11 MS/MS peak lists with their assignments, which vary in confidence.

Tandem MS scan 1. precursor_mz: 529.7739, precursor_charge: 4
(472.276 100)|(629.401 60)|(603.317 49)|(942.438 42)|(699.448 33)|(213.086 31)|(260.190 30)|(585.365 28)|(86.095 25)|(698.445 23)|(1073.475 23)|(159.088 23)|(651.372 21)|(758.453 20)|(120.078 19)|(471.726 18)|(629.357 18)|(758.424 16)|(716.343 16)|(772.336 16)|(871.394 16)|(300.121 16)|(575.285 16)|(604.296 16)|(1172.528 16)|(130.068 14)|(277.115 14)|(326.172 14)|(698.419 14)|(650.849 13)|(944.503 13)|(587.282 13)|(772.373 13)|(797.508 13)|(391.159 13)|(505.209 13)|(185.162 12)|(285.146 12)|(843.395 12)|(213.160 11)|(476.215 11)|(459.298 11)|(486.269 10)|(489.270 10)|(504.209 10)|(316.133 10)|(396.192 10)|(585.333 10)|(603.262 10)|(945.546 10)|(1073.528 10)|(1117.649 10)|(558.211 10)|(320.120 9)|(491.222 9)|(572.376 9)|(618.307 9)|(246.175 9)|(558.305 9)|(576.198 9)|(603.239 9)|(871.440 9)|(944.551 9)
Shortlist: {"YMHSGPVVAMVWEGLNVVK": "90%"}
Marked peaks:
imm L/I	86.095
imm W	159.088
y4	459.298
b9^2+	471.726
b5-18	558.211
y5	572.376
y6	629.401
y7	758.453
b7	772.336
b8	871.394
b9	942.438
y8	944.503
b10	1073.475

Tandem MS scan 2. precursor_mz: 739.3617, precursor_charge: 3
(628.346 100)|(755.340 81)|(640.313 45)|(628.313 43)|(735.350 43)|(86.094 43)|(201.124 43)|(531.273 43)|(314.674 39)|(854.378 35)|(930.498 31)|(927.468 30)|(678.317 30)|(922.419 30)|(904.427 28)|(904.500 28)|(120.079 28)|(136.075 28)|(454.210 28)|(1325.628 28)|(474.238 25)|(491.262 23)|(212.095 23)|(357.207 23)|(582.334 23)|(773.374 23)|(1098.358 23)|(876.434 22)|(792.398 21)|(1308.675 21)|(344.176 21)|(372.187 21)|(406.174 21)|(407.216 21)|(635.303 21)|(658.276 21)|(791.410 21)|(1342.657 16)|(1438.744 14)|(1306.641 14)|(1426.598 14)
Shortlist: {"VFPYVEGDKSFAEGQTSINK": "60%"}
Marked peaks:
imm L/I	86.094
imm F	120.079
imm Y	136.075
y3-17	357.207
y9^2+	474.238
b11^2+	635.303
b13^2+	735.350
b14-17^2+	755.340
b7	792.398
y8	876.434

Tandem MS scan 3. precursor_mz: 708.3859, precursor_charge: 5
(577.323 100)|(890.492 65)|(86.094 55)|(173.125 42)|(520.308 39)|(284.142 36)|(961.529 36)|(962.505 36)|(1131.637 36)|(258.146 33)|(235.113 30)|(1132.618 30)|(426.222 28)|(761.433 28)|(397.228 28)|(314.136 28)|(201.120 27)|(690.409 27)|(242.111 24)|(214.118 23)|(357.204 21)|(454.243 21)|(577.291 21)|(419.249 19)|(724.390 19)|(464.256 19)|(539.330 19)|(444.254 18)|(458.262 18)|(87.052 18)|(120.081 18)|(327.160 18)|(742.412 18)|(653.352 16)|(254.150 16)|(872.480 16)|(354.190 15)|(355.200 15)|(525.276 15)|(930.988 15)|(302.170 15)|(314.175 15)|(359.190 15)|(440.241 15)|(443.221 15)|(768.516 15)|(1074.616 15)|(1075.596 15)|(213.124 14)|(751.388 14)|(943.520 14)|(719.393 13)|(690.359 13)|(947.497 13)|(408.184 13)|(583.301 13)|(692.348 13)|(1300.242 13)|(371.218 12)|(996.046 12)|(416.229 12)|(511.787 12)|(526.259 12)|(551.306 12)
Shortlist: {"SLTGVVNAQALTSAFSPHTKPWIGLAEALGTLMR": "90%"}
Marked peaks:
imm L/I	86.094
imm F	120.081
a2	173.125
b2	201.120
internal VN	214.118
internal TGV	258.146
internal PW	284.142
b3	302.170
internal LAE	314.175
b4	359.190
internal PWI	397.228
y3	419.249
b5	458.262
b6-18	539.330
y5	577.323
b7-18	653.352
y6	690.409
b8-18	724.390
b8	742.412
y7	761.433
y8-18	872.480
y8	890.492
y9-18	943.520
y9	961.529
y18^2+	996.046
y10	1074.616
y11	1131.637

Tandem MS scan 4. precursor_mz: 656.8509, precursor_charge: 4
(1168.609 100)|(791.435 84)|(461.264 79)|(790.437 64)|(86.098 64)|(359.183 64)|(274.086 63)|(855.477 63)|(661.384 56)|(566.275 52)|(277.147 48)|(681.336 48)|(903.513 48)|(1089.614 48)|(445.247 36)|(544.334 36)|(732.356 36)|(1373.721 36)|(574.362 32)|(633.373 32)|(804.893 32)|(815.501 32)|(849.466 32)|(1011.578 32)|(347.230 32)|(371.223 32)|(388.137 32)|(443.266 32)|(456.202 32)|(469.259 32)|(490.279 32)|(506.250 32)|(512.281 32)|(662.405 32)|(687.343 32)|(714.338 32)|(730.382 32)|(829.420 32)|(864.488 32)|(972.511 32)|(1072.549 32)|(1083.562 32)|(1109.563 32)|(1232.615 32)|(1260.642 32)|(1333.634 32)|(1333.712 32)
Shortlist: {"YITGTDILDMKLEDILESINSIK": "90%"}
Marked peaks:
imm L/I	86.098
y3	347.230
y4-18	443.266
y4	461.264
y5	574.362
y6	661.384
y7	790.437
b14^2+	804.893
y8	903.513

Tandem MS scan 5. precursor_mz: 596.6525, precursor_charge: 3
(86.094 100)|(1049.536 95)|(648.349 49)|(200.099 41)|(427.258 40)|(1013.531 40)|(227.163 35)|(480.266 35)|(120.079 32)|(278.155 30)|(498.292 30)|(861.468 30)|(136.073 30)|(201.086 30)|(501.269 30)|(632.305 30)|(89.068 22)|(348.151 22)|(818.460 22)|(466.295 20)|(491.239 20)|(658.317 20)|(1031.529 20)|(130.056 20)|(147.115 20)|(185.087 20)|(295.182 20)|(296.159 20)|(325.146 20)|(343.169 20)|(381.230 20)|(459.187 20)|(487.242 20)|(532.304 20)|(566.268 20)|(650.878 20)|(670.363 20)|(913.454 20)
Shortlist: {"EALIAQISTNVEQLMK": "90%"}
Marked peaks:
imm L/I	86.094
y1	147.115
b2	201.086
y2	278.155
b3-18	296.159
b4	427.258
b5	498.292
y5	648.349
y7	861.468
y9-18	1031.529
y9	1049.536

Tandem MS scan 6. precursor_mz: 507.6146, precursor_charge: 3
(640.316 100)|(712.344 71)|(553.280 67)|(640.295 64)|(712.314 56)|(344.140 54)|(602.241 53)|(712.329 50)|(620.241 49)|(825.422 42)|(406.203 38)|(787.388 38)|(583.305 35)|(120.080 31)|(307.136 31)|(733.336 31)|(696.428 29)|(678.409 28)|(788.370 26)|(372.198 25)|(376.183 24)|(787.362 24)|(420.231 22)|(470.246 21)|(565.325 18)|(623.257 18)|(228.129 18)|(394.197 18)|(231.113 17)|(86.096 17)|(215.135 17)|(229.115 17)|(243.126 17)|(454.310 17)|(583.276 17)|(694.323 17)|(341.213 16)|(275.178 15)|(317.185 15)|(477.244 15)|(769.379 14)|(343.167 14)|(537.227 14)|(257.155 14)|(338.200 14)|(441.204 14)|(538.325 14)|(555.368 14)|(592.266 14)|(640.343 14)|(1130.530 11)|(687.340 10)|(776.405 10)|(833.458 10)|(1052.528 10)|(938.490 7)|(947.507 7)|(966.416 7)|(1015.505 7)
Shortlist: {"ELLLNLIEYLC(cam)K": "90%"}
Marked peaks:
imm L/I	86.096
y3	420.231
b5-18	565.325
b6-18	678.409
y5-18	694.323
b6	696.428
y5	712.329
y6	825.422
y7	938.490
y8	1052.528

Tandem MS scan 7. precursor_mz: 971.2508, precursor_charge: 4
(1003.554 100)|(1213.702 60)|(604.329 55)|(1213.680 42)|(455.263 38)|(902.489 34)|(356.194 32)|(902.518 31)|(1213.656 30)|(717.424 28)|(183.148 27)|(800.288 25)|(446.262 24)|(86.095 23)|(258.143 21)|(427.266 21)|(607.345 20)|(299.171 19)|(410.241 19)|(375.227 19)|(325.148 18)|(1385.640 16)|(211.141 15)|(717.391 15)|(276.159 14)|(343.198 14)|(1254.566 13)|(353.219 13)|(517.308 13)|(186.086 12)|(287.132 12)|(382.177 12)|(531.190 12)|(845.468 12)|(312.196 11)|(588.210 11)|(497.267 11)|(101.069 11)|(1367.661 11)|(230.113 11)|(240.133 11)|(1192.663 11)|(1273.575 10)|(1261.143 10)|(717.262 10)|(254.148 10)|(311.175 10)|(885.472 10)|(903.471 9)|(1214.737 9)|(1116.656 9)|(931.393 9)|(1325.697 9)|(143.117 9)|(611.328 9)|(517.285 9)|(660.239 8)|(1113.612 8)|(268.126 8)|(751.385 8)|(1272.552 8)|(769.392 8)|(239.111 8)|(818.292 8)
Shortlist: {"GLQGVGPGC(cam)TDETLLSAIASALHTSTMPITGQLSAAVEK": "90%"}
Marked peaks:
imm L/I	86.095
a2	143.117
internal QG	186.086
internal ASA	230.113
internal VGP	254.148
y2-18	258.143
y2	276.159
b3	299.171
internal SAIA	343.198
b4	356.194
y3	375.227
a5	427.266
y4	446.262
b5	455.263
y5	517.308
internal PGC(cam)TD	531.190
y6	604.329
y12^2+	607.345
y7	717.424
y8	845.468
y9-17	885.472
y9	902.489
y10	1003.554
y22^2+	1113.612
y12	1213.680
b13-18	1254.566
b13	1272.552
b14	1385.640

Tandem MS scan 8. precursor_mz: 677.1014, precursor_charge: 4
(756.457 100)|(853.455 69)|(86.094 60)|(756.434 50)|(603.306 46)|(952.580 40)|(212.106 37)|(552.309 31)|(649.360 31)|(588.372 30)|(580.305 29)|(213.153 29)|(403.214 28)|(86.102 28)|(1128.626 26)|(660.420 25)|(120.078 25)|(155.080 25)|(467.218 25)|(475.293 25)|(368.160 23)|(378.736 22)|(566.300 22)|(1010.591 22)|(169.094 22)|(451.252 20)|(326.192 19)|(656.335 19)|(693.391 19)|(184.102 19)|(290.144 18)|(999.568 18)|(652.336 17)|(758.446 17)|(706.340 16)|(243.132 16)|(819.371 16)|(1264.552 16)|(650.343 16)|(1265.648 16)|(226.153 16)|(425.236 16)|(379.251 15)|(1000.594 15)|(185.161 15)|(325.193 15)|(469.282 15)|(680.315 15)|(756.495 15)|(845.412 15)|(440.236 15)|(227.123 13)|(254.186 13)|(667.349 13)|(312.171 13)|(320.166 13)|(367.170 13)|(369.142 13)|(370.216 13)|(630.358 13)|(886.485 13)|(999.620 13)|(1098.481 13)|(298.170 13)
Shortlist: {"IVGYFVSGC(cam)DPSIMGIGPVPAISGALK": "60%"}
Marked peaks:
imm L/I	86.094
imm F	120.078
internal GYF	368.160
y8-17^2+	370.216
y8^2+	378.736
y5	475.293
b5	580.305
y6	588.372
y8	756.457
y18-17^2+	853.455
y10	952.580
b10	1098.481
b12-18	1264.552

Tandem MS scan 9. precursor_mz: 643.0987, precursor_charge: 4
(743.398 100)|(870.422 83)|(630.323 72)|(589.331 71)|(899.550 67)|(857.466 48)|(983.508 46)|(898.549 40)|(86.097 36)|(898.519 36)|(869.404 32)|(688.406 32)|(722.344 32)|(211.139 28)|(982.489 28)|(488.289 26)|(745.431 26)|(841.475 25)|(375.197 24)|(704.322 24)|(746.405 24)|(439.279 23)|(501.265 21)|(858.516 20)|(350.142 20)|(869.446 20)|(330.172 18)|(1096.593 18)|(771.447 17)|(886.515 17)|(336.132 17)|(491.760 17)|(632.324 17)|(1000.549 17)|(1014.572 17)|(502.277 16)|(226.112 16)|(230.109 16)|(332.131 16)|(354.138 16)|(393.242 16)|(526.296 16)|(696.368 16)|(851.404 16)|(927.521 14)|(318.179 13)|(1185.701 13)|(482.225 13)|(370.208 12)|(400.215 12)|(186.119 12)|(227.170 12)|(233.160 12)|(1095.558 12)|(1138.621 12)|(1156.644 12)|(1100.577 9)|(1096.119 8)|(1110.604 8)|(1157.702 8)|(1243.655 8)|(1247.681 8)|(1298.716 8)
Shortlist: {"ESHPATVFILFSDLNPLVTLGGNK": "90%"}
Marked peaks:
imm L/I	86.097
y3	318.179
b3-18	336.132
b3	354.138
y4	375.197
y5	488.289
b9^2+	491.760
y6	589.331
y7	688.406
b7-18	704.322
b7	722.344
b8-18	851.404
b8	869.404
y9	898.549
b9	982.489

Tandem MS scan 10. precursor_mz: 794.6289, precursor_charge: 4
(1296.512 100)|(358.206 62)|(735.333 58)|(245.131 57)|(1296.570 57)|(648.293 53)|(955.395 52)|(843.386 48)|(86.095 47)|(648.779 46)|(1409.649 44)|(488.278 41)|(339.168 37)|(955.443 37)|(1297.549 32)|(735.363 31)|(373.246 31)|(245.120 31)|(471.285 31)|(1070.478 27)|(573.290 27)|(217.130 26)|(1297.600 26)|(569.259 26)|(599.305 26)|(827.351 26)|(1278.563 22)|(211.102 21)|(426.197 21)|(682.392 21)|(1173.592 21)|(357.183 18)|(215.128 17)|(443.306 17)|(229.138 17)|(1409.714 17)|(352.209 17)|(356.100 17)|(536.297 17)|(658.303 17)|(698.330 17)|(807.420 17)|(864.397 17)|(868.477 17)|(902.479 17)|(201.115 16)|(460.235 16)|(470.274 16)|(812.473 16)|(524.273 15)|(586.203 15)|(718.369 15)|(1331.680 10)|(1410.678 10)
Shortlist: {"EVQLEEDPDLQLPFLLPEDGYSC(cam)DVVR": "90%"}
Marked peaks:
imm L/I	86.095
b3-18	339.168
b3	357.183
y4-18	470.274
y4	488.278
b5	599.305
y11^2+	648.779
y6	735.333
b7	843.386
y8	955.443
y9	1070.478
b11-18	1278.563
b11	1296.570
y12	1409.649
b12	1409.714

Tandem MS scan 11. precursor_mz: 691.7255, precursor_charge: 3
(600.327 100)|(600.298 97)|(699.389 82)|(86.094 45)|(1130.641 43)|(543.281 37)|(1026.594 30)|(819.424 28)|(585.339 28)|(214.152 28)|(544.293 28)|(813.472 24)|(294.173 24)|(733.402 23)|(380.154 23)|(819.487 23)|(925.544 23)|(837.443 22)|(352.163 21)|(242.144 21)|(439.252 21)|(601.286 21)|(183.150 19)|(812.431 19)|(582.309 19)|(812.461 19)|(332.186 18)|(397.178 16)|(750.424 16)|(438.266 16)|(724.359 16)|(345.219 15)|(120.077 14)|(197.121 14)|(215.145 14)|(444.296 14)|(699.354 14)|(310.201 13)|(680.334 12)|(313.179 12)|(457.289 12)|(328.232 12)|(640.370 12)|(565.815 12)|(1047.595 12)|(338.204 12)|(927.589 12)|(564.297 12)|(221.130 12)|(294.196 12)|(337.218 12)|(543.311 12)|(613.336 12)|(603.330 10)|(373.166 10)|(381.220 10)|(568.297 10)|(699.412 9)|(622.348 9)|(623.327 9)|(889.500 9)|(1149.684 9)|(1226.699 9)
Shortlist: {"QIITFFSPLTILVGPNGAGK": "90%"}
Marked peaks:
imm L/I	86.094
a2	214.152
b3-18	337.218
b3-17	338.204
b4-18	438.266
b4-17	439.252
y6	543.281
b5-18	585.339
y8	699.389
b6-17	733.402
b6	750.424
y9	812.461
b7-18	819.424
b7	837.443
y10	925.544
y11	1026.594
b9	1047.595
b10-18	1130.641

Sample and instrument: Source organism: Homo sapiens. The proteins had been digested by trypsin. Instrument of acquisition: TripleTOF 5600.